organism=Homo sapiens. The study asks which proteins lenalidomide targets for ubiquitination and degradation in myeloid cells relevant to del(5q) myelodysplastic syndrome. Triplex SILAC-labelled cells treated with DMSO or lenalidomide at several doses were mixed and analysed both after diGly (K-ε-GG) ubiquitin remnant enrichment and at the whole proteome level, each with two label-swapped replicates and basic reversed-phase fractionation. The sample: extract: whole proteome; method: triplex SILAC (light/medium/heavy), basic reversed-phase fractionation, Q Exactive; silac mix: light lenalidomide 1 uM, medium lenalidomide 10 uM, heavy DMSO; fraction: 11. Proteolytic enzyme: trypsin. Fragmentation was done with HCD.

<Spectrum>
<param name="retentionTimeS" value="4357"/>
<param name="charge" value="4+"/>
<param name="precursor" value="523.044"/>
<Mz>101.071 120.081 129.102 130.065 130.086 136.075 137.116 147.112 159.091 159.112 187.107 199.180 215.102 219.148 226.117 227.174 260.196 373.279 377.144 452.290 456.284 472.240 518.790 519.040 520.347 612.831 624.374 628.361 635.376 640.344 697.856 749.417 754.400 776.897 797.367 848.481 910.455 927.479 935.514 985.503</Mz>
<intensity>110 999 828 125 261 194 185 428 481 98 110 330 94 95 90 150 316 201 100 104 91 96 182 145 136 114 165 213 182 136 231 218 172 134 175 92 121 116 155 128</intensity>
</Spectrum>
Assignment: QDLVKDDIKVSVNDFIIK
Estimated confidence: very strong
Source protein: Pyruvate dehydrogenase protein X component, mitochondrial (PDHX, O00330); Residues: 317-334; Precursor neutral mass: 2088.147 Da; Residues the ladder does not order: Q1-I8, K9-V10
Fragment assignments:
147.112: y1
260.196: y2
373.279: y3
520.347: y4
635.376: y5
749.417: y6
848.481: y7
935.514: y8
927.479: b8
129.102: y1-H2O
130.086: y1-NH3
797.367: b7-NH3
910.455: b8-NH3
612.831: b11-NH3^2
776.897: b14-NH3^2
101.071: a1
518.790: prec-NH3^4
159.112: internal VS-CO
187.107: internal VS
199.180: internal II-CO
227.174: internal II
377.144: internal NDF
456.284: internal DLVK
472.240: internal KDDI
120.081: imm. F
519.040: prec-NH3^4 M+1